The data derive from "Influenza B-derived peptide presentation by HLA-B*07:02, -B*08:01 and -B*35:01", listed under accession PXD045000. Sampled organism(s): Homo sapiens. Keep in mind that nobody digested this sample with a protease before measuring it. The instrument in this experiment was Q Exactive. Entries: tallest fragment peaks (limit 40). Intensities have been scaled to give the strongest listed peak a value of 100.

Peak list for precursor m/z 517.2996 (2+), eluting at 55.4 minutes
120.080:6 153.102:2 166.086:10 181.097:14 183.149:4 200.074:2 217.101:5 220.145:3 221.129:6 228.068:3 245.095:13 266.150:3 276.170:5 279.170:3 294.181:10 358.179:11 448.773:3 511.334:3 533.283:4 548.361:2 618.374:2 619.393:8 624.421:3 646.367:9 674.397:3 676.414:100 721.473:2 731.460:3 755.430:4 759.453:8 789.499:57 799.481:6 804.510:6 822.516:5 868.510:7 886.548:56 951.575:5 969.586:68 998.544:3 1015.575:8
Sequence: M(+15.99)PLGARILF
ID confidence: 99%
Modified residues: oxidation on M1
Chemical formula: C48H80N12O11S
Backbone bonds with an ion: 7 of 8
Protein's organism: Homo sapiens
Residues whose order the peaks leave open: R6-I7
Peak labels:
166.086  y1
279.170  y2
548.361  y4
619.393  y5
676.414  y6
789.499  y7
886.548  y8
245.095  b2
358.179  b3
755.430  b7
868.510  b8
181.097  b2-CH4SO
294.181  b3-CH4SO
804.510  b8-CH4SO
217.101  a2
120.080  immonium F